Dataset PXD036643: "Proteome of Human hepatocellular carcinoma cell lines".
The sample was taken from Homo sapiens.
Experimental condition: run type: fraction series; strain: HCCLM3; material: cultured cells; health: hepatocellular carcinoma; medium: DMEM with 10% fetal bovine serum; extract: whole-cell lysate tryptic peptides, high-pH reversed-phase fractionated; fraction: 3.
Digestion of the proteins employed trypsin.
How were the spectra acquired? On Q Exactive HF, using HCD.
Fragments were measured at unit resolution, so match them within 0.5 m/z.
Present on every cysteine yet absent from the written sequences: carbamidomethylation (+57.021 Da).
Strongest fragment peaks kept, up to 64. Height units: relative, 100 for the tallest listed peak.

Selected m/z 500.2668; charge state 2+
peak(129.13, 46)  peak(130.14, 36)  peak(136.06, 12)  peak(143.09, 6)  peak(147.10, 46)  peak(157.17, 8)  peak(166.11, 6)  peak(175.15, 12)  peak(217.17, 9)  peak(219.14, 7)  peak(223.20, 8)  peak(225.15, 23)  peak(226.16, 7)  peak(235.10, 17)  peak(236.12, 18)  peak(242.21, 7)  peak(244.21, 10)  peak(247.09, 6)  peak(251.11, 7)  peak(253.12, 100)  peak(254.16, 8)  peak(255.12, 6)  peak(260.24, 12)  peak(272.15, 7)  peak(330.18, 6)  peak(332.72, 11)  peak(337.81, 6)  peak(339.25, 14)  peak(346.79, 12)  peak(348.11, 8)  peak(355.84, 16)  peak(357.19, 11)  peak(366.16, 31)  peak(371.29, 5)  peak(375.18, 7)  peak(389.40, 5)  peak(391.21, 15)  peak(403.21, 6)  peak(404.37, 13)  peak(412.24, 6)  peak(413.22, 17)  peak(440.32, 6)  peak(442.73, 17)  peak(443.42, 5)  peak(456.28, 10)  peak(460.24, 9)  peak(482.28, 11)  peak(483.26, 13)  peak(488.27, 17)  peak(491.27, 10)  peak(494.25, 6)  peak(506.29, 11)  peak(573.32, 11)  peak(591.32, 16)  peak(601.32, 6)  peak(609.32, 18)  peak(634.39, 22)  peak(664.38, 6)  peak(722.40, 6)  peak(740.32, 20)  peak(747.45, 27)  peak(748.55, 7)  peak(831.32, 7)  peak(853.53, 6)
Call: DHIKDMIK (prob. 99%)
Precursor mass error: -2.9 ppm
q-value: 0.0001
From protein: 15-hydroxyprostaglandin dehydrogenase [NAD(+)] (HPGD, P15428)
Taxon: Homo sapiens
Observed mass: 998.519 Da
Stretches of unproven order: none
Fragment assignments: [(129.13, "y1-H2O"), (147.10, "y1"), (225.15, "a2"), (235.10, "b2-H2O"), (242.21, "y2-H2O"), (253.12, "b2"), (260.24, "y2"), (348.11, "b3-H2O"), (366.16, "b3"), (391.21, "y3"), (442.73, "y7²⁺"), (488.27, "y4-H2O"), (491.27, "parent-H2O²⁺"), (494.25, "b4"), (506.29, "y4"), (591.32, "b5-H2O"), (609.32, "b5"), (634.39, "y5"), (722.40, "b6-H2O"), (740.32, "b6"), (747.45, "y6"), (748.55, "y6+i"), (853.53, "b7")]